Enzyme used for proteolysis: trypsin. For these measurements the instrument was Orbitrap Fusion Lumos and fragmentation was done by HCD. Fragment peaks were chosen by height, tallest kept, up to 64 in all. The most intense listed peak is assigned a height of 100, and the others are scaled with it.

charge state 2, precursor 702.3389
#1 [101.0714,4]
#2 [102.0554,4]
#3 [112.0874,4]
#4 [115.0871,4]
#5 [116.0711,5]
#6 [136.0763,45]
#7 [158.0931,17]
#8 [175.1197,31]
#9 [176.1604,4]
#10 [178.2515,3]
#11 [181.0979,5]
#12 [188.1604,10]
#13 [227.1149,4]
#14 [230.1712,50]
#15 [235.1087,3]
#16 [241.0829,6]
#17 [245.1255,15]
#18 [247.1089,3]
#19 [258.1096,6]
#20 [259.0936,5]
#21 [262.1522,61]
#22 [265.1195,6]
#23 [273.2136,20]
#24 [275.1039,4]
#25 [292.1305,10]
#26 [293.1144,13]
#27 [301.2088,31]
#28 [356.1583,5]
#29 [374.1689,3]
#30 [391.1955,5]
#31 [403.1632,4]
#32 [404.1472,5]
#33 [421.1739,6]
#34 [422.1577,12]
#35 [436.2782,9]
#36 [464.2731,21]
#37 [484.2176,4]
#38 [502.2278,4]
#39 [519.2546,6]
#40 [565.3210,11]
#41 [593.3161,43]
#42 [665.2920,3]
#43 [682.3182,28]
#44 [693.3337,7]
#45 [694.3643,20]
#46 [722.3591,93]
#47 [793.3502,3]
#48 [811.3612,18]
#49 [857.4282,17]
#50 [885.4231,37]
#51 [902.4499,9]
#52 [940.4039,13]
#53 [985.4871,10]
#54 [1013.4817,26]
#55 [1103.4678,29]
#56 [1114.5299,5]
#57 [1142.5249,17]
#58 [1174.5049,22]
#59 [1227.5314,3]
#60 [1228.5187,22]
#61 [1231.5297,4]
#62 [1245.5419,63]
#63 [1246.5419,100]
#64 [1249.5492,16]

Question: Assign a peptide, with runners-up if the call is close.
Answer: (+229.16)-AYEEYQESR [99%]

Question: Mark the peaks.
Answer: b4 = 722.36, y2 = 262.15, tag ion = 230.17, imm. Y = 136.08, b3 = 593.32, b5 = 885.42, b1 = 301.21, y1 = 175.12, y8 = 1103.47, y5 = 682.32, b6 = 1013.48, b2 = 464.27, a4 = 694.36, a1 = 273.21, y6 = 811.36, b7 = 1142.52, y1-17 = 158.09, a5 = 857.43, y2-17 = 245.13, y7 = 940.40, internal YE = 293.11, internal YEE = 422.16, a3 = 565.32, a6 = 985.49, internal YQ = 292.13, a2 = 436.28, precursor-18^2 = 693.33, internal EYQ = 421.17, internal YE-28 = 265.12, internal EE-18 = 241.08, internal QE = 258.11, y4 = 519.25, internal YEE-18 = 404.15, y3 = 391.20, a7 = 1114.53, internal EE = 259.09, imm. Q = 101.07, imm. R-17 = 112.09, internal YE-18 = 275.10, internal EYQ-18 = 403.16, imm. E = 102.06, y4-17 = 502.23, y5-17 = 665.29, y6-18 = 793.35, y3-17 = 374.17

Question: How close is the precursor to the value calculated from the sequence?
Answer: theoretical_mz=702.3357; error=+4.6 ppm.

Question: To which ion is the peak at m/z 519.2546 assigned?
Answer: The ion y4 accounts for m/z 519.2546: the last 4 residues (QESR), charge 1+.

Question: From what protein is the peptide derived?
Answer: Phosphoribosylformylglycinamidine synthase (Dhaf_1471, B8FNZ8), residues 255 to 263.

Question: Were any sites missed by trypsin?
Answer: Count: 0.